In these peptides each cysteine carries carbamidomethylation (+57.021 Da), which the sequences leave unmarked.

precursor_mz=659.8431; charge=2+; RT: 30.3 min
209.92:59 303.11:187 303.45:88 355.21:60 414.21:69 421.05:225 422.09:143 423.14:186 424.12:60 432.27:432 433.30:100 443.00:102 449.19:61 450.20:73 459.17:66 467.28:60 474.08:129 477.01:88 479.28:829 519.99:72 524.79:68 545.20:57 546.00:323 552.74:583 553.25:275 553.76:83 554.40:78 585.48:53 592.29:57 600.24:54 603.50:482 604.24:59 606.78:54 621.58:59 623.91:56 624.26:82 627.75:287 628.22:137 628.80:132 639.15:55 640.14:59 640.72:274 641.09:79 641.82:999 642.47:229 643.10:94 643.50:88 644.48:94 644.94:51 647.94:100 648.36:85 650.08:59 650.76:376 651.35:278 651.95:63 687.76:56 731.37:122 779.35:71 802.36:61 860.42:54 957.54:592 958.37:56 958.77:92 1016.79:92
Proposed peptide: ITFPEKGNEQR (prob. 99%)
Modifications: none
Calculated monoisotopic mass: 1317.6677 Da
Mass error: +3.0 ppm
Backbone bonds with an ion: 7 of 10
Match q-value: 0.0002
Peak labels: y2 = 303.11; y3-H2O = 414.21; y3 = 432.27; y3 isotope = 433.30; b4 = 459.17; y8++ = 479.28; y4 = 546.00; y9++ = 552.74; y5 or y10++ = 603.50; precursor-H2O++ = 650.76; y6 = 731.37; y7 = 860.42; y8 = 957.54; y8 isotope = 958.37

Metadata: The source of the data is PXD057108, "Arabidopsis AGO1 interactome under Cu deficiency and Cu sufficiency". The analysed material came from Arabidopsis thaliana. The study searches for proteins interacting with ARGONAUTE 1 (AGO1) in Arabidopsis seedlings grown under copper deficiency or copper sufficiency. Twin-Strep-tagged AGO1 complexes from independent transgenic lines were affinity purified and identified by tandem MS, with a TST-GFP line as a control for nonspecific binding. Sample details: strain: Col-0; material: seedlings; time: 12 days growth; extract: Strep-Tactin affinity purification of TST-AGO1 complexes. Cleavage enzyme: trypsin. Fragmentation: CID; instrument: Orbitrap Fusion. MS2 resolution: low (0.5 m/z tolerance).